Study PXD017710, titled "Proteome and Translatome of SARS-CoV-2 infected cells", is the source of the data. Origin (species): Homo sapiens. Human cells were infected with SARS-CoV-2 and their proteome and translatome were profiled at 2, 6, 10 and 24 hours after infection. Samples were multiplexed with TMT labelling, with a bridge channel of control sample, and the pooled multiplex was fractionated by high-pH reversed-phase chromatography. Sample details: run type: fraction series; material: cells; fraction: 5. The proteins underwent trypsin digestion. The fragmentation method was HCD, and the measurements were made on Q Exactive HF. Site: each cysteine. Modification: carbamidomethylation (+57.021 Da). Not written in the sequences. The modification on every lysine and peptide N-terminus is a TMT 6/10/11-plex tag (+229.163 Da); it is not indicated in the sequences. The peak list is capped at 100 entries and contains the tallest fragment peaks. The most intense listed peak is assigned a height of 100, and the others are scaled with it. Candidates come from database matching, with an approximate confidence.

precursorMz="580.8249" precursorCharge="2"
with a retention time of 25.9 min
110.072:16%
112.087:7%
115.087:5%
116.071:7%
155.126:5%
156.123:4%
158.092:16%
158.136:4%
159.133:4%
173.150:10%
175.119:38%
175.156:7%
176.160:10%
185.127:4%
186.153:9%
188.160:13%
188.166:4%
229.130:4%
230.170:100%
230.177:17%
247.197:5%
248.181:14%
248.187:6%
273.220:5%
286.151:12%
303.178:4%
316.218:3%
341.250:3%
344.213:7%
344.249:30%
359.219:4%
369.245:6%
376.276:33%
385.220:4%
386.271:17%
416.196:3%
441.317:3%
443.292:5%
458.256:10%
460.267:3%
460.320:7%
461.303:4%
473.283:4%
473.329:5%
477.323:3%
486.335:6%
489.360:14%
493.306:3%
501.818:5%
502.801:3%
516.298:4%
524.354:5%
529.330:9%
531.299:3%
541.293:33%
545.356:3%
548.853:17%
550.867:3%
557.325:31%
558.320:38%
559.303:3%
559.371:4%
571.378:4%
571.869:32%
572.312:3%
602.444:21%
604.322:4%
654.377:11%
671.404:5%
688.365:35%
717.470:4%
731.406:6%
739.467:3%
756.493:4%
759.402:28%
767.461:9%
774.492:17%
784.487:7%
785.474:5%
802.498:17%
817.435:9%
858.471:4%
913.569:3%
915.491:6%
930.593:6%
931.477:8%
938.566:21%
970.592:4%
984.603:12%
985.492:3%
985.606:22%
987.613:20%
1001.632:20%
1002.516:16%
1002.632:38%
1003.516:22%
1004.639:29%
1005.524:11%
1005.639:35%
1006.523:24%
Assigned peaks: 112.087 [immonium R-NH3], 158.092 [y1-NH3], 175.119 [y1], 229.130 [y2-NH3], 230.170 [whole tag], 286.151 [y3-NH3], 303.178 [y3], 316.218 [a1], 344.213 [b1], 385.220 [y4-NH3], 458.256 [b3], 473.283 [y5], 529.330 [a4], 557.325 [b4], 572.312 [precursor-NH3++], 604.322 [y6], 688.365 [b5], 731.406 [a6], 759.402 [b6], 817.435 [y9], 858.471 [b7], 915.491 [b8]
Proposed sequence: NGGVMAVGAR
Assignment confidence: high, 99%
Mods: only the fixed ones | Molecular formula: C45[13C]4H86N15[15N]O14S | Calculated monoisotopic mass: 1159.6335 Da | Mass error: +1.5 ppm | Explained intensity: 29% | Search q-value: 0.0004 | Measured neutral mass: 1159.635 Da